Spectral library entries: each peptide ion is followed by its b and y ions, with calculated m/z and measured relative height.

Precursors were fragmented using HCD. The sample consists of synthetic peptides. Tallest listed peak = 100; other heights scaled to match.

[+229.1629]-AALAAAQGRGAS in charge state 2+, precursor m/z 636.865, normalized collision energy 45
106.05	6	y1
177.09	4	y2
234.11	2	y3
301.21	98	b1
372.24	100	b2
390.21	7	y4
447.23	13	y5
485.33	69	b3
520.31	7	b9²⁺
548.82	2	b10²⁺
556.37	88	b4
575.29	5	y6
584.34	4	b11²⁺
627.40	75	b5
646.33	7	y7
698.44	26	b6
717.36	10	y8
788.40	14	y9
826.50	6	b7
883.52	5	b8
901.48	8	y10
972.52	12	y11

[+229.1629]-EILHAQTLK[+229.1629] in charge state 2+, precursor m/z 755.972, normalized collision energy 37
359.21	100	b1
361.72	5	b4²⁺
376.28	72	y1
397.24	5	b5²⁺
463.78	11	y6²⁺
472.30	97	b2
489.36	35	y2
585.38	97	b3
590.41	32	y3
718.47	40	y4
722.44	53	b4
789.50	71	y5
793.48	29	b5
921.54	19	b6
926.56	54	y6
1022.58	10	b7
1039.65	22	y7
1135.67	9	b8
1152.73	11	y8

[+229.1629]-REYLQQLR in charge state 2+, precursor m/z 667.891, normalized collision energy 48
175.12	100	y1
288.20	12	y2
386.27	18	b1
396.23	5	b4²⁺
416.26	7	y3
460.26	19	b5²⁺
515.31	6	b2
524.29	6	b6²⁺
544.32	7	y4
580.83	4	b7²⁺
657.40	6	y5
678.38	8	b3
791.46	14	b4
820.47	10	y6
919.52	9	b5
949.51	8	y7
1047.58	5	b6

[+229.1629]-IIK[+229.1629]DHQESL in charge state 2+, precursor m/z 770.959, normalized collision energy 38
110.07	3	immonium H
343.25	25	b1
456.34	9	b2
464.82	100	b4²⁺
476.24	3	y4
533.34	34	b5²⁺
597.37	42	b6²⁺
613.29	15	y5
661.90	42	b7²⁺
705.41	17	b8²⁺
728.32	2	y6
813.60	5	b3
928.62	23	b4
1065.68	4	b5
1085.58	8	y7
1198.66	9	y8